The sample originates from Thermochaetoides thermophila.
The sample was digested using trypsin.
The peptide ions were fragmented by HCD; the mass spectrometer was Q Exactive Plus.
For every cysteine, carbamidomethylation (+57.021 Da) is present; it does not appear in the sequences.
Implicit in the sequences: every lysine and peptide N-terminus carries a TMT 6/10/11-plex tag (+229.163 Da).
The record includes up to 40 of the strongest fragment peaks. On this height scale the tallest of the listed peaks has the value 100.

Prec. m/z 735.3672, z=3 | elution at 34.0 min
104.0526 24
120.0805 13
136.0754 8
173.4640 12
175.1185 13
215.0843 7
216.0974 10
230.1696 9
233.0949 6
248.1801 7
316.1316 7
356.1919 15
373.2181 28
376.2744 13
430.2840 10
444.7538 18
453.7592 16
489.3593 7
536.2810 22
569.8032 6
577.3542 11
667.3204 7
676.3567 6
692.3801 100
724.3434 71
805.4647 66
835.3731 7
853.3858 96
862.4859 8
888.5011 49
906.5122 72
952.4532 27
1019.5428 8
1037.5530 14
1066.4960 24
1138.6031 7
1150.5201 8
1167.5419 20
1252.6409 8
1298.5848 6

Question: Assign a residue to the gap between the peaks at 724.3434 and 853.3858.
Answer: Gap 129.0424: glutamate (E), residue mass 129.0426.

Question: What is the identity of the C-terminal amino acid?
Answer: R, that is, arginine.

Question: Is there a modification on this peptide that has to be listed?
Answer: No reportable modification.

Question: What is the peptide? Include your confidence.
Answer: SLFDLTMTNVEGMYPTR
How sure: 99%

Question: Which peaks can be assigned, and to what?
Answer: 692.3801 b4; 853.3858 y7; 906.5122 b6; 724.3434 y6; 805.4647 b5; 888.5011 b6-H2O; 373.2181 y3; 952.4532 y8; 104.0526 Imm-M; 1066.4960 y9; 536.2810 y4; 1167.5419 y10; 356.1919 y3-NH3; 1037.5530 b7; 175.1185 y1; 120.0805 Imm-F; 577.3542 b3; 430.2840 b2; 216.0974 int. TN; 230.1696 whole tag; 1019.5428 b7-H2O; 136.0754 Imm-Y; 1150.5201 y10-NH3; 1252.6409 b9; 667.3204 y5; 1138.6031 b8; 835.3731 y7-H2O; 215.0843 int. TM-H2O; 233.0949 int. TM; 1298.5848 y11

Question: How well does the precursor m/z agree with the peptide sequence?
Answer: m/z (calc) = 735.3691; error = -2.6 ppm.